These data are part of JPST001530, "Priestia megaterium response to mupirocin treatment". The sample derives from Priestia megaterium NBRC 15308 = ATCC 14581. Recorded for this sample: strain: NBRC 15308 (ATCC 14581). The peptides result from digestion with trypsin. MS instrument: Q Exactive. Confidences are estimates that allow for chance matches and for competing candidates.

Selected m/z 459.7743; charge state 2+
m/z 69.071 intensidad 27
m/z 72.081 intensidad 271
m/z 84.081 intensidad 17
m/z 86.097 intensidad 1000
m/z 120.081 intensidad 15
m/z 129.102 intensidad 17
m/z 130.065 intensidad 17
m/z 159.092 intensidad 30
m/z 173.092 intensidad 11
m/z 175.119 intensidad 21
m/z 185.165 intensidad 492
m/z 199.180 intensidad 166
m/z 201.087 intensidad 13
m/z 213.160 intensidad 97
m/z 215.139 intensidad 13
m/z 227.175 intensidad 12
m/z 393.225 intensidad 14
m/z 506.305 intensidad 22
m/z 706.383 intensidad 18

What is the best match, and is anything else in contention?
  VIAEIFAR (prob. 98%)

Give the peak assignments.
y1	175.119
y3	393.225
y4	506.305
y6	706.383
b2	213.160
a2	185.165
internal AE-CO	173.092
internal AE	201.087
imm(V)	72.081
imm(L/I)	86.097
imm(F)	120.081

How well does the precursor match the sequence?
Theory gives m/z 459.7740; the error is then +0.6 ppm.